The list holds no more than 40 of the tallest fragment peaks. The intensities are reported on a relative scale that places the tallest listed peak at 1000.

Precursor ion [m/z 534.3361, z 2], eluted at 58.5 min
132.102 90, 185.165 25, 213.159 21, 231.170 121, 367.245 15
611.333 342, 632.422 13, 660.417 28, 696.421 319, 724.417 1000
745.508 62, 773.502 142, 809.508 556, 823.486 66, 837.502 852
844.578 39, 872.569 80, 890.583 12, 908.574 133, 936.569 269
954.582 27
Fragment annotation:
y(1) +L: 132.102
y(2) +V: 231.170
y(8): 954.582
b(3) +LPR: 367.245
b(5) +PM(ox): 611.333
b(6) +L: 724.417
b(7) +L: 837.502
b(8) +V: 936.569
y(2)-H2O: 213.159
y(8)-CH4SO: 890.583
b(6)-CH4SO: 660.417
b(7)-CH4SO: 773.502
b(8)-CH4SO: 872.569
a(6): 696.421
a(7): 809.508
a(8): 908.574
Likeliest peptide: LPRPM(ox)LLVL (firm, 99%)
Modifications: oxidation on M5
Chemical formula: C50H90N12O11S
Error: +0.3 ppm
Share of listed intensity explained: 95%
Bond coverage: 6 of 8
From protein: Uncharacterized aarF domain-containing protein kinase 5 (ADCK5, Q3MIX3)
Taxon: Homo sapiens
Neutral mass: 1066.658 Da
Residues the ladder does not order: P2-R3, P4-M5

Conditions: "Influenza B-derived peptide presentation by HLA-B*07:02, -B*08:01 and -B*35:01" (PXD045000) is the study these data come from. The sample analysed here came from Homo sapiens. Sample conditions: strain: C1R.B*07:02; material: B-lymphoblastoid cells; genotype: transfected with HLA-B*07:02; treatment: uninfected; extract: HLA class I peptides immunopurified with W6/32 antibody; fraction: pool 4. Peptides analyzed as is, no protease digest. The mass spectrometer used for acquisition was Q Exactive.